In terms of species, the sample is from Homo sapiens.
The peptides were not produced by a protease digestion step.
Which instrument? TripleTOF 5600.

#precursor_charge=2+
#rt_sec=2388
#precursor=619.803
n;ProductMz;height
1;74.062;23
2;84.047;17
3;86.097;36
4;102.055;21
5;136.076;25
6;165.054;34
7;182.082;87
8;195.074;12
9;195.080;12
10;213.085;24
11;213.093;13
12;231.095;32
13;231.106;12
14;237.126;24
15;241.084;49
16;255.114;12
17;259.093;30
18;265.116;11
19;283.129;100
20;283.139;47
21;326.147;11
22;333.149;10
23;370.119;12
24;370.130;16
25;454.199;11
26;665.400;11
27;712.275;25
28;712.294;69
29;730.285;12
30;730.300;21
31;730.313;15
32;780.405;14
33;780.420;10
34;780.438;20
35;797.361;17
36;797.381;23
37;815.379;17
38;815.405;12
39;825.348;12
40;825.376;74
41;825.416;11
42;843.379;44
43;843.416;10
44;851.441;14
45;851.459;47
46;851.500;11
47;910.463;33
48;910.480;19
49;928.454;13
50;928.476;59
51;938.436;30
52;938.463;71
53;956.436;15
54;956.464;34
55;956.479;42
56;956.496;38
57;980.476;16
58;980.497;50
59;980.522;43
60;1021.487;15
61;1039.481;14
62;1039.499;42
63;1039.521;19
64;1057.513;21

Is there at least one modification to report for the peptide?
None.

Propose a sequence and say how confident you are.
EEEADRLITY
How sure: very high, 99%

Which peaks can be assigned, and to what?
* 86.097 = immonium L/I
* 102.055 = a1
* 136.076 = immonium Y
* 182.082 = y1
* 231.095 = a2
* 241.084 = b2-H2O
* 259.093 = b2
* 265.116 = y2-H2O
* 283.129 = y2
* 370.119 = b3-H2O
* 665.400 = y5
* 712.294 = b6-H2O
* 730.300 = b6
* 780.420 = y6
* 825.376 = b7-H2O
* 843.379 = b7
* 851.459 = y7
* 928.476 = a8
* 938.463 = b8-H2O
* 956.464 = b8
* 980.497 = y8
* 1039.499 = b9-H2O
* 1057.513 = b9

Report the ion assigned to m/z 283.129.
Ion: y2. m/z: 283.129. Corresponds to the last 2 residues (TY), charge 1+.

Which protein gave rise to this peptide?
Cullin-4B (CUL4B, Q13620), residues 422 to 431.